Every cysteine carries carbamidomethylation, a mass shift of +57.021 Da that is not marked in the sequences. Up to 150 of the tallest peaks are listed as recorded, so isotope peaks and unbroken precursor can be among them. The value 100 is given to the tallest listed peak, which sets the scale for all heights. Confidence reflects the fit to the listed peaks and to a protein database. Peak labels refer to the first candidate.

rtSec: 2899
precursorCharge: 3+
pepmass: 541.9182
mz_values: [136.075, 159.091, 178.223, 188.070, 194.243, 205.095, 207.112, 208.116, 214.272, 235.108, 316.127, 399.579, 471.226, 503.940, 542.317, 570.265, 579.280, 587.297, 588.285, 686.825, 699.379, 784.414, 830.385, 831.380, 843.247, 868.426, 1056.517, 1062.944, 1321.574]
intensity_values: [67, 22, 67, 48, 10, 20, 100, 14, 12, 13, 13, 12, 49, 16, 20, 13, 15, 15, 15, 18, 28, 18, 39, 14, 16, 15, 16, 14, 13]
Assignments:
136.075 immonium Y
159.091 immonium W
205.095 y1
207.112 a2
208.116 a2 iso1
235.108 b2
316.127 y2-H2O
579.280 b9-H2O++
587.297 y8++
588.285 b9++
830.385 y6
Proposed sequence: AYDTTK(+114.04)QRPDEW
ID confidence: fairly high
Lower-ranked matches: none in contention
Elemental formula: C70H102N20O25; Explained intensity: 45%; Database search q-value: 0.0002; From protein: Phospholipid-transporting ATPase IA (ATP8A1, Q9Y2Q0); Protein's organism: Homo sapiens; Residues the ladder does not order: A1-Y2, D3-T4, T5-K6, Q7-P9, D10-E11

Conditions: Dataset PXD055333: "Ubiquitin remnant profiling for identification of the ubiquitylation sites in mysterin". Source organism: Homo sapiens. Experimental condition: strain: HEK293T; material: cells; genotype: mysterin wild type overexpression; extract: K-ε-GG ubiquitin remnant peptide enrichment. The protease used was trypsin. MS/MS on Orbitrap Fusion Lumos, fragmentation by HCD.